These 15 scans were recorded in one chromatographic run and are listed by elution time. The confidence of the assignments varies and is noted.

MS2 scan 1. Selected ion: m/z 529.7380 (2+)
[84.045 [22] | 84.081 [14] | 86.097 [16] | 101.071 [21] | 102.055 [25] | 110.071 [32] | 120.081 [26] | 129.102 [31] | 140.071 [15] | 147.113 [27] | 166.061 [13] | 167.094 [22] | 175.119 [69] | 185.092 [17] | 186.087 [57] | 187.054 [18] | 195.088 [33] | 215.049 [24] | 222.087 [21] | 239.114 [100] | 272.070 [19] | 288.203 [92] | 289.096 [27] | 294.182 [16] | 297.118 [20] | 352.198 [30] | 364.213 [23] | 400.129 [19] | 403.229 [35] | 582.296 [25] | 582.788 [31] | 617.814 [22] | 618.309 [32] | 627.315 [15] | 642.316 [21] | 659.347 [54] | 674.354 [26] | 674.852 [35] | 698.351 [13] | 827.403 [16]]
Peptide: C(pyrocam)AGQQQDIR (confidence 0.75)
Fragment assignments:
imm(Q-NH3) 84.045
imm(L/I) 86.097
imm(Q) 101.071
y(1)+ 175.119
a(2)+ 187.054
b(2)+ 215.049
b(3)+ 272.070
y(2)+ 288.203
b(4)+ 400.129
y(3)+ 403.229
y(5)-NH3+ 642.316
y(5)+ 659.347
y(7)-NH3+ 827.403

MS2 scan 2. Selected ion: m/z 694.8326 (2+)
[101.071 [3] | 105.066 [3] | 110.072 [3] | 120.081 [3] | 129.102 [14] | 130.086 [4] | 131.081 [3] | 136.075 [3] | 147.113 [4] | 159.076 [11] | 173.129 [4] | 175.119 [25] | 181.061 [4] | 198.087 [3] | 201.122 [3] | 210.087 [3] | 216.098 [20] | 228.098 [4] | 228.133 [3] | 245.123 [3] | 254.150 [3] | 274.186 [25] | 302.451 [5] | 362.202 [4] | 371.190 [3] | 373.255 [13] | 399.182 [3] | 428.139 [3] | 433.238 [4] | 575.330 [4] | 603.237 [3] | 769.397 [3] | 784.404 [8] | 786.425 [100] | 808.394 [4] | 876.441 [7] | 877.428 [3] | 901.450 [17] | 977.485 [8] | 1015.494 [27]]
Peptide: GTSQNDPNW(ox)VVR (confidence 0.75)
Fragment assignments:
imm(Q) 101.071
a(2)+ 131.081
b(2)+ 159.076
y(1)+ 175.119
internal-SQ-H2O 198.087
internal-SQ 216.098
b(3)-H2O+ 228.098
y(2)+ 274.186
y(3)+ 373.255
y(4)+ 575.330
b(6)+ 603.237
y(6)-NH3+ 769.397
y(6)+ 786.425
y(7)+ 901.450
y(8)+ 1015.494

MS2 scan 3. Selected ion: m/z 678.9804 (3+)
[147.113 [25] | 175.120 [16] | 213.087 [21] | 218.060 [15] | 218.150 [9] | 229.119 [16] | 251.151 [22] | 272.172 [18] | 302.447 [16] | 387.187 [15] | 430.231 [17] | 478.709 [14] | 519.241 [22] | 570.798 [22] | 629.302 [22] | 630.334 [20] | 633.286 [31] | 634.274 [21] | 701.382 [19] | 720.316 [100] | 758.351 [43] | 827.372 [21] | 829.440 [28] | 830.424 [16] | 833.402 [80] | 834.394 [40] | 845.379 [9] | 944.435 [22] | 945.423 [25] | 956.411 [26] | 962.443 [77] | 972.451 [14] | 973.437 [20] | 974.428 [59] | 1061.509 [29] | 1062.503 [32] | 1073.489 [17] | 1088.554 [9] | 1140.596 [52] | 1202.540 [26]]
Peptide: IHSGSFQ(deam)SQ(deam)VELSNDQEK (confidence 0.98)
Formula: C85H131N23O35 | Monoisotopic mass: 2033.9178 Da | Protein: Apolipoprotein B-100 (APOB, P04114) | Position in protein: 3639-3656
Fragment assignments:
y(1)+ 147.113
internal-Q(deam)V 229.119
b(2)+ 251.151
y(3)-NH3+ 387.187
b(9)-H2O++ 478.709
y(4)+ 519.241
b(6)+ 629.302
y(5)+ 633.286
y(6)+ 720.316
b(7)+ 758.351
b(8)-H2O+ 827.372
y(7)+ 833.402
b(8)+ 845.379
y(8)-H2O+ 944.435
y(8)-NH3+ 945.423
b(9)-H2O+ 956.411
y(8)+ 962.443
b(9)+ 974.428
y(9)+ 1061.509
b(10)+ 1073.489
b(11)+ 1202.540

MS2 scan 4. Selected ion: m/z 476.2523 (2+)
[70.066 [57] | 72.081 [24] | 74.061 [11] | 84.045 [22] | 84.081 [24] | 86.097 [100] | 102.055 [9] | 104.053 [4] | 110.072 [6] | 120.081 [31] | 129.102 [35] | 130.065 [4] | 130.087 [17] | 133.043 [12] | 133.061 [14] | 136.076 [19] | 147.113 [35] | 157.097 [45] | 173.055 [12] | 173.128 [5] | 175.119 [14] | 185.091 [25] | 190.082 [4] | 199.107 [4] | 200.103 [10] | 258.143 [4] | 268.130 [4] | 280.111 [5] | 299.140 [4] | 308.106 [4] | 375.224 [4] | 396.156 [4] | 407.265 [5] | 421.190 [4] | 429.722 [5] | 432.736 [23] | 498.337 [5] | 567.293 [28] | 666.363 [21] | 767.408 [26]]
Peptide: SPTVC(cam)FLK (confidence 0.99)
Formula: C43H70N10O12S | Monoisotopic mass: 950.4895 Da | Protein: Vitamin D-binding protein (GC, P02774) | Position in protein: 194-201
Fragment assignments:
imm(P) 70.066
imm(V) 72.081
imm(T) 74.061
imm(K-NH3) 84.081
imm(L/I) 86.097
imm(F) 120.081
y(1)-H2O+ 129.102
y(1)-NH3+ 130.087
imm(C(cam)) 133.043
y(1)+ 147.113
a(2)+ 157.097
b(2)+ 185.091
internal-PT 199.107
a(3)+ 258.143
b(3)-H2O+ 268.130
internal-C(cam)F-CO 280.111
internal-C(cam)F 308.106
y(3)+ 407.265
internal-C(cam)FL 421.190
y(7)++ 432.736
y(4)+ 567.293
y(5)+ 666.363
y(6)+ 767.408

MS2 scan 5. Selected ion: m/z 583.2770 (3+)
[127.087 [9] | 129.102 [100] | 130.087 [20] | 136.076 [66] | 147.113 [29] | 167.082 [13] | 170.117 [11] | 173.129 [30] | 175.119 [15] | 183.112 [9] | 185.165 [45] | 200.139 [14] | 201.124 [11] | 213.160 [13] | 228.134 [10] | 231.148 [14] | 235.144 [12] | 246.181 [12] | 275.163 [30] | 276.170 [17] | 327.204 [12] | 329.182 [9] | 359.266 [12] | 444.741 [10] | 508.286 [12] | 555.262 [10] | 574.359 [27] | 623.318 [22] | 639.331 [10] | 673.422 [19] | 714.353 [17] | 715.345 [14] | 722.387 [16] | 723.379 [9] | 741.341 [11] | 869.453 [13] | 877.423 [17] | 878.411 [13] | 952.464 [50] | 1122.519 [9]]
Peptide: KFPSGTFEQVSQLVK and an iron(III) ion in place of three protons (+52.911 Da), position not fixed by the fragments (confidence 0.40)
Fragment assignments:
y(1)-H2O+ 129.102
y(1)-NH3+ 130.087
y(1)+ 147.113
y(2)+ 246.181
b(2)+ 276.170
y(3)+ 359.266
y(5)+ 574.359
y(6)+ 673.422

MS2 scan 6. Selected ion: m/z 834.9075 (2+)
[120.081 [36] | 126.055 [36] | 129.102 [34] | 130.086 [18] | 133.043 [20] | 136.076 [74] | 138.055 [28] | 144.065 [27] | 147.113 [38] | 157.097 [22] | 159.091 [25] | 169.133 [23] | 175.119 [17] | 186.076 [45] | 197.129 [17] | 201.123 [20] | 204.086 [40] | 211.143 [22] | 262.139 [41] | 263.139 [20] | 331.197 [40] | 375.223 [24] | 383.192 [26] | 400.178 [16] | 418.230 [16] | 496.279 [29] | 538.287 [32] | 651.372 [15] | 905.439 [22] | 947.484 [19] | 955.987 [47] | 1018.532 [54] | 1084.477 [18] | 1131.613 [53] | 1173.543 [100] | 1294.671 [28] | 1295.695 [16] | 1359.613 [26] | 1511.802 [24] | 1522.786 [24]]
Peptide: LPVAN(deam)PQAC(cam)ENWLR (confidence 0.40)
Fragment assignments:
imm(C(cam)) 133.043
imm(W) 159.091
y(1)+ 175.119
b(2)+ 211.143
b(5)+ 496.279
y(9)+ 1173.543
y(11)+ 1359.613

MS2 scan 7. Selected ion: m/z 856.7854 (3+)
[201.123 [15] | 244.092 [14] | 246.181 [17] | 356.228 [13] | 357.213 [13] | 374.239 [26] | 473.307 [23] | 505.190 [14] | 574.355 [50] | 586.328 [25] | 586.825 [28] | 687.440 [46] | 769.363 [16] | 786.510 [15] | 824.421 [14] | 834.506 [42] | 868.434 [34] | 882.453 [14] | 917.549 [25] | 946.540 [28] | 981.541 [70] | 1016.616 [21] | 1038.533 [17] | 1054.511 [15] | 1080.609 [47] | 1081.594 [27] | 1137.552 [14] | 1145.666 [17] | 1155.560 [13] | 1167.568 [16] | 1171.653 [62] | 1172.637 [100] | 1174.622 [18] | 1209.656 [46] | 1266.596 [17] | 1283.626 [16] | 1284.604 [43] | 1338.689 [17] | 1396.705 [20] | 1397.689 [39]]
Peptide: SITC(cam)IHGVWTQLPQC(cam)VAIDKLK isolated at M+1 (confidence 0.60) / SITC(cam)IHGVWTQ(deam)LPQC(cam)VAIDKLK (confidence 0.25)
Protein: Complement factor H (CFH, P08603) | Position in protein: 730-751
Fragment assignments (first sequence):
b(2)+ 201.123
internal-IDK 357.213
y(10)++ 586.328
y(10)++ isotope 586.825
y(6)+ 687.440
b(7)+ 769.363
y(7)+ 786.510
b(8)+ 868.434
y(8)+ 946.540
b(9)+ 1054.511
b(10)-H2O+ 1137.552
b(10)+ 1155.560
y(10)+ 1171.653
b(11)-NH3+ 1266.596
b(11)+ 1283.626
b(12)+ 1396.705

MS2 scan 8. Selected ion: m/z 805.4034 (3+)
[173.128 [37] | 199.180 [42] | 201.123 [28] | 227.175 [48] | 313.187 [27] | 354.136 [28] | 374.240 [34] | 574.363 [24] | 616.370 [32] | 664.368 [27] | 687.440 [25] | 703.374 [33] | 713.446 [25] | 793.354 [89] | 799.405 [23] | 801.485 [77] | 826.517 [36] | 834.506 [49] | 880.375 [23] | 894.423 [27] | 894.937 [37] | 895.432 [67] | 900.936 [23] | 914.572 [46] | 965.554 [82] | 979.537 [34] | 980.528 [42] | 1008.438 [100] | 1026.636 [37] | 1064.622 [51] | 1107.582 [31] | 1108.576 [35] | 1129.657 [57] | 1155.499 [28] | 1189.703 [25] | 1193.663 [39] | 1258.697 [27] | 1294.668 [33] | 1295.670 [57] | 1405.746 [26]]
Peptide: DSGRDYVSQFEGSALGKQ(deam)LNLK isolated at M+1 (confidence 0.90)
Formula: C104H165N29O37 | Monoisotopic mass: 2412.1921 Da | Protein: Apolipoprotein A-I (APOA1, P02647) | Position in protein: 48-69
Fragment assignments:
y(3)+ 374.240
y(5)+ 616.370
b(7)+ 793.354
prec-NH3+++ 799.405
y(7)+ 801.485
b(8)+ 880.375
y(8)+ 914.572
b(9)+ 1008.438
y(11)+ 1129.657
b(10)+ 1155.499
y(12)+ 1258.697
y(13)+ 1405.746

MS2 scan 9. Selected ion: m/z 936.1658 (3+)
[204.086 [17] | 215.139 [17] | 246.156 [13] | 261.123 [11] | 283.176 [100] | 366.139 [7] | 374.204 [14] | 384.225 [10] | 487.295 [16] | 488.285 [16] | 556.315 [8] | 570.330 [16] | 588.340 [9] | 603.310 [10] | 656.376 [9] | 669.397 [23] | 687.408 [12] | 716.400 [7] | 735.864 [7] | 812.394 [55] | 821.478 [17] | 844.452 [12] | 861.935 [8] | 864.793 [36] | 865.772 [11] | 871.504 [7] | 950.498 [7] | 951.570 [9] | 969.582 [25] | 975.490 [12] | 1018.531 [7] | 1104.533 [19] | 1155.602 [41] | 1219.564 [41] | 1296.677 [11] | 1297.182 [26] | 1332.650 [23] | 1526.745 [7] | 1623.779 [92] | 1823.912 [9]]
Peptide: ITPGKPYILTVPGHLDEMQLDIQ(deam)AR (confidence 0.95)
Formula: C126H204N32O38S | Monoisotopic mass: 2805.4735 Da
Fragment assignments:
b(2)+ 215.139
y(2)+ 246.156
internal-PY 261.123
internal-PGK 283.176
internal-TPGK 384.225
internal-PYIL 487.295
y(4)+ 488.285
internal-PYILT 588.340
y(5)+ 603.310
internal-PGKPYI 656.376
b(13)++ 669.397
internal-PYILTV 687.408
y(6)+ 716.400
y(14)++ 812.394
y(7)+ 844.452
y(15)++ 861.935
y(23)+++ 864.793
y(8)+ 975.490
y(9)+ 1104.533
y(20)++ 1155.602
y(10)+ 1219.564
y(23)++ 1296.677
y(23)++ isotope 1297.182
y(11)+ 1332.650
y(13)+ 1526.745
y(14)+ 1623.779
y(16)+ 1823.912

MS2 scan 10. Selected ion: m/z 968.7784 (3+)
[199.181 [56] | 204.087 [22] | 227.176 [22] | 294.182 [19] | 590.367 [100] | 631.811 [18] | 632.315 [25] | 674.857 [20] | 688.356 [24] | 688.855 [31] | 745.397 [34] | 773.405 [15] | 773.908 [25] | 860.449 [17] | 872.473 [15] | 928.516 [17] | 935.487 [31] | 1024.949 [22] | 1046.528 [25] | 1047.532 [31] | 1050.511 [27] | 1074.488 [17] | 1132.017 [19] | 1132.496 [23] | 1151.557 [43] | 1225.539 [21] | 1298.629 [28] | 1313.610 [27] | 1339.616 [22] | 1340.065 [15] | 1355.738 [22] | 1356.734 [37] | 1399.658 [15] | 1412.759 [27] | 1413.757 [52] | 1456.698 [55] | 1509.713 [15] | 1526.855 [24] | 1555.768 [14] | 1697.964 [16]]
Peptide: LLNNWDVC(cam)ADM(ox)VGTFTDTEDPAKFK isolated at M+1 (confidence 0.65) / LLN(deam)NWDVC(cam)ADM(ox)VGTFTDTEDPAKFK (confidence 0.10) / LLNN(deam)WDVC(cam)ADM(ox)VGTFTDTEDPAKFK (confidence 0.10)
Protein: Retinol-binding protein 4 (RBP4, P02753) | Position in protein: 81-105
Fragment assignments (first sequence):
a(2)+ 199.181
b(2)+ 227.176
y(2)+ 294.182
y(5)+ 590.367
y(8)+ 935.487
y(18)++ 1024.949
y(9)+ 1050.511
y(19)++ 1074.488
y(10)+ 1151.557
y(11)+ 1298.629
y(13)+ 1456.698
y(14)+ 1555.768

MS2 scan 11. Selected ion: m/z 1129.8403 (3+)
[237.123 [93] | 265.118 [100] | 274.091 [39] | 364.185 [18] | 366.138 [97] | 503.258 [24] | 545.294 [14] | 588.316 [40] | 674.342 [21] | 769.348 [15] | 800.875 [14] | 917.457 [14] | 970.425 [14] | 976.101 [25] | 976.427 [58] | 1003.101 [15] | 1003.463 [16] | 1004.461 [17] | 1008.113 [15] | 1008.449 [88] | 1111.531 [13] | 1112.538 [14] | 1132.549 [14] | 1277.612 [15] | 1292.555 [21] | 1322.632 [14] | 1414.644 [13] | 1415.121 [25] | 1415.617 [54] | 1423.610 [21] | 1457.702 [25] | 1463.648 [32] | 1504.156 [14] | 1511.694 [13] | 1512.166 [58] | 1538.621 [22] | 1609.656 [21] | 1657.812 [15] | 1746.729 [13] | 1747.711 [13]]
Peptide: TYVPPPFSQDLFTFHADMC(cam)QSQ(deam)NEELQR isolated at M+1 (confidence 0.90)
Formula: C149H216N38O49S2 | Monoisotopic mass: 3385.5020 Da | Protein: Afamin (AFM, P43652) | Position in protein: 518-545
Fragment assignments:
a(2)+ 237.123
b(2)+ 265.118
b(3)+ 364.185
y(4)+ 545.294
y(5)+ 674.342
y(8)+ 1004.461
y(25)+++ 1008.449
b(10)+ 1132.549
y(10)+ 1292.555
y(23)++ 1415.121
y(23)++ isotope 1415.617
y(11)+ 1423.610
y(24)++ 1463.648
y(25)++ 1512.166
y(12)+ 1538.621
y(13)+ 1609.656
y(14)+ 1746.729

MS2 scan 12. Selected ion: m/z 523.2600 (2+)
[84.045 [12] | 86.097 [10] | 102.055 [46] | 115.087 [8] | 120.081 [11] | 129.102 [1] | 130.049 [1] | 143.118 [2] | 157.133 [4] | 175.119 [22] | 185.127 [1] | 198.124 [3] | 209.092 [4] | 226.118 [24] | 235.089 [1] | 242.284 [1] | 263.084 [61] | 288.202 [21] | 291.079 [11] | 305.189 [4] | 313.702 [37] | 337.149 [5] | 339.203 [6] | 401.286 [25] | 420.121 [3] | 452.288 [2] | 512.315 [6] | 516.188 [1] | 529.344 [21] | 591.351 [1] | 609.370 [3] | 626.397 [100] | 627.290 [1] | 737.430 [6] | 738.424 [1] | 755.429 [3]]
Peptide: no peptide assigned

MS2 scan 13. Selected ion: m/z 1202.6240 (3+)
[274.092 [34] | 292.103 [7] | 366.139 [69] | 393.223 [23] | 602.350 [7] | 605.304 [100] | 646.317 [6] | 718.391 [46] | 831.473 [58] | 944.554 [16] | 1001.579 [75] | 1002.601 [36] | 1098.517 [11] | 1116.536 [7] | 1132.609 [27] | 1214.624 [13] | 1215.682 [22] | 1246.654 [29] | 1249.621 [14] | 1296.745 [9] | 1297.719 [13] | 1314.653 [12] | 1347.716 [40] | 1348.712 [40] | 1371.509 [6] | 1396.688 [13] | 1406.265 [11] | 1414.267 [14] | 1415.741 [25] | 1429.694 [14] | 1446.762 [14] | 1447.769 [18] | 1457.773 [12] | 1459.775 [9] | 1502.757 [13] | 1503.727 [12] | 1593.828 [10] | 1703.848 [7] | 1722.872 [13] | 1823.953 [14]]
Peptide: LEVANM(ox)Q(deam)AELVAKPSVSVEFVTNMGIIIPDFAR (confidence 0.40) / LEVAN(deam)M(ox)QAELVAKPSVSVEFVTNMGIIIPDFAR (confidence 0.35)
Same sequence; the site is what is uncertain.
Fragment assignments (first sequence):
y(3)+ 393.223
y(5)+ 605.304
y(6)+ 718.391
y(7)+ 831.473
y(8)+ 944.554
y(9)+ 1001.579
b(10)-H2O+ 1098.517
b(10)+ 1116.536
y(10)+ 1132.609
y(11)+ 1246.654
y(12)+ 1347.716
y(12)+ isotope 1348.712
b(13)-H2O+ 1396.688
y(13)+ 1446.762
b(14)-CH4SO+ 1447.769
y(27)-H2O++ 1457.773
y(14)+ 1593.828
y(15)+ 1722.872

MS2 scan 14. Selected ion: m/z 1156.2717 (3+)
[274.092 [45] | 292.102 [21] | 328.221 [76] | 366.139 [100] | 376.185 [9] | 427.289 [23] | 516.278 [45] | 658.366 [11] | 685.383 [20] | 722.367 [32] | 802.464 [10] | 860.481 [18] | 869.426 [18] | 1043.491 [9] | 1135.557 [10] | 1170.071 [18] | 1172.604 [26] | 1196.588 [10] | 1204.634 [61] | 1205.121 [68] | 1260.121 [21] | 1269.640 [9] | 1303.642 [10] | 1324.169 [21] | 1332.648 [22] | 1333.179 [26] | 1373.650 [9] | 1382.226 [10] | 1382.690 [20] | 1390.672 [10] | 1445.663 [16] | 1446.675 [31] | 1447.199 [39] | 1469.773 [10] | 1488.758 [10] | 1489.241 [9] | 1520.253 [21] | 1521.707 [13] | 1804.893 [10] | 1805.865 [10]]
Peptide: TLLVFEVQ(deam)QPFLFVLWDQQHKFPVFM(ox)GR (confidence 0.25) / TLLVFEVQQ(deam)PFLFVLWDQQHKFPVFM(ox)GR (confidence 0.20) / TLLVFEVQQPFLFVLWDQ(deam)QHKFPVFM(ox)GR (confidence 0.15) / TLLVFEVQQPFLFVLWDQQ(deam)HKFPVFM(ox)GR (confidence 0.15)
Same sequence; the site is what is uncertain.
Fragment assignments (first sequence):
b(3)+ 328.221
internal-VFE 376.185
b(4)+ 427.289
y(6)-CH4SO+ 658.366
b(6)-H2O+ 685.383
y(6)+ 722.367
b(7)+ 802.464
y(7)+ 869.426
y(19)++ 1204.634
y(20)-NH3++ 1260.121
y(21)-H2O++ 1324.169
y(21)++ 1333.179
y(11)-NH3+ 1373.650
y(22)++ 1382.690
y(11)+ 1390.672
y(23)++ 1447.199
y(14)+ 1804.893

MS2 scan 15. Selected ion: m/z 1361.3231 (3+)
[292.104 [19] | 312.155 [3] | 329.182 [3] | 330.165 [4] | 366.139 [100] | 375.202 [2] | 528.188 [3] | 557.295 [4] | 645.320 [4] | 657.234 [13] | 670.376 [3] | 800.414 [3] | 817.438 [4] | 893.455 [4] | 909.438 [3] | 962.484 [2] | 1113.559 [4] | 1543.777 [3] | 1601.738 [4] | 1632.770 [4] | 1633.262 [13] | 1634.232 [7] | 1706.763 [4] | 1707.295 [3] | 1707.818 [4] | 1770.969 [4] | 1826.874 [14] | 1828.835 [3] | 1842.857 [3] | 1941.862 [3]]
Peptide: IDTINLFPATLFDAYM(ox)VAQN(deam)PGEWMLSC(cam)QNLNHLK (confidence 0.20) / IDTINLFPATLFDAYM(ox)VAQ(deam)NPGEWMLSC(cam)QNLNHLK (confidence 0.15) / IDTINLFPATLFDAYMVAQN(deam)PGEWM(ox)LSC(cam)QNLNHLK (confidence 0.10) / IDTINLFPATLFDAYMVAQN(deam)P(ox)GEWMLSC(cam)QNLNHLK (confidence 0.05)
Same sequence; the site is what is uncertain.
Fragment assignments (first sequence):
b(3)-H2O+ 312.155
internal-TIN 329.182
b(3)+ 330.165
internal-NLF 375.202
b(5)+ 557.295
internal-PATLFD 645.320
b(6)+ 670.376
b(7)-NH3+ 800.414
b(7)+ 817.438
y(9)+ 1113.559
y(12)+ 1543.777
y(28)++ 1633.262
y(29)++ 1706.763
y(15)+ 1826.874
y(16)+ 1941.862

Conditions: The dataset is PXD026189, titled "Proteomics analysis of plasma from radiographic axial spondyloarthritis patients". Sample: Homo sapiens. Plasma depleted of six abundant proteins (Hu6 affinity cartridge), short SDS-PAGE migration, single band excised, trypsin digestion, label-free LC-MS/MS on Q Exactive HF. Recorded for this sample: material: depleted plasma; treatment: adalimumab; clinical group: axial spondyloarthritis, responder. Digestion protease: trypsin. The peptides were measured on Q Exactive HF.